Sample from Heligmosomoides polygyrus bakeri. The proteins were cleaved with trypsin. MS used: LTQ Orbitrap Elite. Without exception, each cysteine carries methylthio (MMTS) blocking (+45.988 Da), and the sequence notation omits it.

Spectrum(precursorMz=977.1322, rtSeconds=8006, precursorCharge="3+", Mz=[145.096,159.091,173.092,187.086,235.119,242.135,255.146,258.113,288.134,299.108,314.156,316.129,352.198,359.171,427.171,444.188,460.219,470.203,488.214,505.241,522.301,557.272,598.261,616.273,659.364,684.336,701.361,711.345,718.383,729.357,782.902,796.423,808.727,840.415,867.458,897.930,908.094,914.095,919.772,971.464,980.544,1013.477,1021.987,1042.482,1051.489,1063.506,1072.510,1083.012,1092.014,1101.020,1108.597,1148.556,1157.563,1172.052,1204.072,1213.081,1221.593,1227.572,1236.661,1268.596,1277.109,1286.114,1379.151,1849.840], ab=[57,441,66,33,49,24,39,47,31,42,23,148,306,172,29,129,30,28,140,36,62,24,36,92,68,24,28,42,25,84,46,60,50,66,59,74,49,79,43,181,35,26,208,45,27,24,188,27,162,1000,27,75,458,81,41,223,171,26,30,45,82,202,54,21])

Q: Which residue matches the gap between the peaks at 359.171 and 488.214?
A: The match is glutamate (E): gap 129.043, residue mass 129.043.

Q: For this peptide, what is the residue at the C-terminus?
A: Valine (V)

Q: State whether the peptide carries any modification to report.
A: Yes, specifically deamidation on N11.

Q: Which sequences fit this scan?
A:
* TAWEQLGTTFN[Deamidated]DEAQQQLAHHGLPHV: 98%

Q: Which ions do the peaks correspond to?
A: y2 255.146 | y3 352.198 | y5 522.301 | y6 659.364 | y7 796.423 | y8 867.458 | y9 980.544 | y10 1108.597 | y11 1236.661 | y13 2+ 718.383 | y14 2+ 782.902 | y15 2+ 840.415 | y16 2+ 897.930 | y17 2+ 971.464 | y18 2+ 1021.987 | y19 2+ 1072.510 | y20 2+ 1101.020 | y21 2+ 1157.563 | y22 2+ 1221.593 | y23 2+ 1286.114 | y24 2+ 1379.151 | y24 3+ 919.772 | b2 173.092 | b3 359.171 | b4 488.214 | b5 616.273 | b6 729.357 | y18-NH3 2+ 1013.477 | y19-H2O 2+ 1063.506 | y20-H2O 2+ 1092.014 | y21-H2O 2+ 1148.556 | y22-NH3 2+ 1213.081 | y23-H2O 2+ 1277.109 | b4-H2O 470.203 | b5-H2O 598.261 | b6-H2O 711.345 | a2 145.096 | a4 460.219 | a6 701.361 | internal PH 235.119 | internal WE-CO 288.134 | internal WE 316.129 | internal WEQ 444.188 | internal WEQL 557.272 | W immonium 159.091